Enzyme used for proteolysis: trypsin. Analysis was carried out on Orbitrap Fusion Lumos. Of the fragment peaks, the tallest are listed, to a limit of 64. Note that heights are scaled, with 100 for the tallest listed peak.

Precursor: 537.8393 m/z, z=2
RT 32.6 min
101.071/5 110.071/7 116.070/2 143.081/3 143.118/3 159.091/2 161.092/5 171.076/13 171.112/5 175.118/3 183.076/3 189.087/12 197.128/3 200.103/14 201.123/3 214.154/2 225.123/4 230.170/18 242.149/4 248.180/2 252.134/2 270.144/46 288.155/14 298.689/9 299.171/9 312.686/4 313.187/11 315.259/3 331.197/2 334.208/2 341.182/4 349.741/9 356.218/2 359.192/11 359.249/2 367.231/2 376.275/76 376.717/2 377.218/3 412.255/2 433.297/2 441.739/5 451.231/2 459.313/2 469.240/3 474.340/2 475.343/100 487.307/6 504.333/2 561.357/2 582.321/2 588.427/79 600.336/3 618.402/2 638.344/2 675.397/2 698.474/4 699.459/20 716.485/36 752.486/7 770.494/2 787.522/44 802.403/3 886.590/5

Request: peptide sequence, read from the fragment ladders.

Since the precursor at m/z 537.8393 has charge 2+, its neutral mass is 1073.664 Da.

The y-ion series, read from the C-terminus, with a start of 19.018 (water plus a proton):
y1 376.275: +357.257 = K(+229.16)
y2 475.343: +99.068 = V
y3 588.427: +113.084 = L/I
y4 716.485: +128.058 = Q
y5 787.522: +71.037 = A
y6 886.590: +99.068 = V
Remainder from the last y ion to MH+: 188.08 = a gap, perhaps G + M, or S + T

In the b series, reading runs from the N-terminus and begins at a proton (1.007):
b2 189.087: +188.080 = a gap, perhaps G + M, or S + T
b3 288.155: +99.068 = V
b4 359.192: +71.037 = A
b6 600.336: +241.144 = a gap, perhaps L/I + Q
From the final b ion to the full peptide (MH+, water subtracted): 456.32 = a gap, perhaps K(+229.16) + V

Partial sequence: [188.080]VAQLVK[+229.1629]. Mass does not tell L from I, so L stands for either.

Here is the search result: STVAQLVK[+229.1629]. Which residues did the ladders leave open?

188.080: ST, 188.080 by calculation
Its calculated mass is 1073.665 Da, and the precursor gives 1073.664.

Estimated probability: 99%
Peaks accounted for: 376.28: y1 | 475.34: y2 | 588.43: y3 | 716.49: y4 | 787.52: y5 | 886.59: y6 | 189.09: b2 | 288.16: b3 | 359.19: b4 | 600.34: b6 | 359.25: y1-NH3 | 698.47: y4-H2O | 699.46: y4-NH3 | 770.49: y5-NH3 | 171.08: b2-H2O | 270.14: b3-H2O | 341.18: b4-H2O | 469.24: b5-H2O | 582.32: b6-H2O | 161.09: a2 | 331.20: a4 | 143.12: int. VA-CO | 171.11: int. VA | 200.10: int. AQ | 201.12: int. TV | 214.15: int. QL-CO | 242.15: int. QL | 299.17: int. VAQ | 313.19: int. AQL | 412.26: int. VAQL | 101.07: imm. Q | 230.17: intact tag